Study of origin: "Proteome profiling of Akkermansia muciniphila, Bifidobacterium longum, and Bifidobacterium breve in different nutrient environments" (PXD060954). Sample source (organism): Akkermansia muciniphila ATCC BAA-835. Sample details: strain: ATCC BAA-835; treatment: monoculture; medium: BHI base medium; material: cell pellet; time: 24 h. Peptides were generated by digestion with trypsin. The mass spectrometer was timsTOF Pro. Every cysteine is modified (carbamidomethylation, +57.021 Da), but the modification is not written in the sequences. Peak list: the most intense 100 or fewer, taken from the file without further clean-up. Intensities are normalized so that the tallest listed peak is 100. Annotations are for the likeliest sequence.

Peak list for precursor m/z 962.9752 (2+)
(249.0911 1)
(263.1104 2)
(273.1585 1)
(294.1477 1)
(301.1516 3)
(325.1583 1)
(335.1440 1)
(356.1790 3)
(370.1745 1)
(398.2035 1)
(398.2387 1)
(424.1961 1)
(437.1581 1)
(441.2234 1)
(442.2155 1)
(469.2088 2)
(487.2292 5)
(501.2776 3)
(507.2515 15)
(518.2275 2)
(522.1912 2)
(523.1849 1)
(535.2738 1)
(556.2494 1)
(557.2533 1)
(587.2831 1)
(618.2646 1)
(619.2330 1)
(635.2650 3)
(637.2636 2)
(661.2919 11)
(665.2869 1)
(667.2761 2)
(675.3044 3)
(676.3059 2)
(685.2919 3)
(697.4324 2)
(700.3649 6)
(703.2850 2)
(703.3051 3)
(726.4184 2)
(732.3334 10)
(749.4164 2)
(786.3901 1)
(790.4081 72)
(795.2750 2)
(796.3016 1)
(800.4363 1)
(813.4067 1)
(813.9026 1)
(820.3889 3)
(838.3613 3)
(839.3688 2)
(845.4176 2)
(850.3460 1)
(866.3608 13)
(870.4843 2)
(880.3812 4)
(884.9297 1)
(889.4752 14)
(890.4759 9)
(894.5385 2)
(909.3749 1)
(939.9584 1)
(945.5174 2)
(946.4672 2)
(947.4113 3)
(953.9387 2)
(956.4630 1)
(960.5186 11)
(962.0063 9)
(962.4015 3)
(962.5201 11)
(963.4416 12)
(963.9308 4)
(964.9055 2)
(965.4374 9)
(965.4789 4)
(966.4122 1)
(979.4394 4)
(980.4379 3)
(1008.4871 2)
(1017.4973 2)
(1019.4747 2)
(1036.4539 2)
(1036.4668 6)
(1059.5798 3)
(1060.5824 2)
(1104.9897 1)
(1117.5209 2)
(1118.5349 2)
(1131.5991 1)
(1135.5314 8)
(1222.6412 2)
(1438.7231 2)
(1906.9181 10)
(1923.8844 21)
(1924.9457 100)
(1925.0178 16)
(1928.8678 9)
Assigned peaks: y2 = 294.1477, b4 = 301.1516, internal PSVN = 398.2035, b5-H2O = 469.2088, b5 = 487.2292, y4 = 507.2515, b6-H2O = 556.2494, a7 = 675.3044, b7-H2O = 685.2919, b7 = 703.3051, y7 = 790.4081, b8 = 866.3608, y16 2+ = 884.9297, y8 = 889.4752, y8 M+1 = 890.4759, b9-H2O = 947.4113, y9 = 960.5186, b9 = 965.4374, b10 = 1036.4668, y10 = 1059.5798, y10 M+1 = 1060.5824, b11-H2O = 1117.5209, b11 = 1135.5314, y11 = 1222.6412, y13 = 1438.7231, prec = 1924.9457
Potential peptides:
1. GVGSWSEYVAVPSVNVM[+15.9949]K | 99%
Mods: oxidation on M17 | Error: -2.2 ppm | Share of listed intensity explained: 56% | Backbone bonds with an ion: 10 of 17 | Observed mass: 1923.936 Da | Order not shown by the fragments: G1-V2, G3-S4, S6-E7, P12-V14, N15-V16, M17-K18
Likely co-fragmented peptide: GETM[+15.9949]SLCLATLAPMEER, charge 2, m/z 962.94; its peaks: b6 = 635.2650, y5 = 661.2919, y6 = 732.3334, y7 = 845.4176, y8 = 946.4672, y9 = 1017.4973